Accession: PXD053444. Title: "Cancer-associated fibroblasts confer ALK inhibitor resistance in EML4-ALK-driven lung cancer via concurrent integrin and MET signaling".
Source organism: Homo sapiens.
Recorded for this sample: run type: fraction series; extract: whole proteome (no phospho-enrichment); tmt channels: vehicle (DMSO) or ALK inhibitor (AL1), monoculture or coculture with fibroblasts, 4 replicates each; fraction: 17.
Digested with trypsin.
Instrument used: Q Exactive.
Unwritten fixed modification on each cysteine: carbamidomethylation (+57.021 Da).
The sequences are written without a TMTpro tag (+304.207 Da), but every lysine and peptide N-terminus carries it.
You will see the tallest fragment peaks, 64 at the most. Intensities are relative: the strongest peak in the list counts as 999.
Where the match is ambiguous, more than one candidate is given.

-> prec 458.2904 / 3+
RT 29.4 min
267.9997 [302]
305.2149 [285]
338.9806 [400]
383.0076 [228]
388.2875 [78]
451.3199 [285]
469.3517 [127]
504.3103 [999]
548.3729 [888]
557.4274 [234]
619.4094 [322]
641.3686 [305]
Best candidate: AQHIAPK (almost certain, 99%)
Modifications: only the fixed ones | Chemical formula: C50[13C]14H107N13[15N]4O15 | Theoretical neutral mass: 1371.8484 Da | Bonds covered: 5 of 6 | Protein: Telomerase-binding protein EST1A (SMG6, Q86US8) | Residues: 758-764 | Protein's organism: Homo sapiens
Peaks accounted for: [(451.3199, "y1"), (548.3729, "y2"), (619.4094, "y3"), (504.3103, "b2"), (641.3686, "b3"), (305.2149, "tag ion")]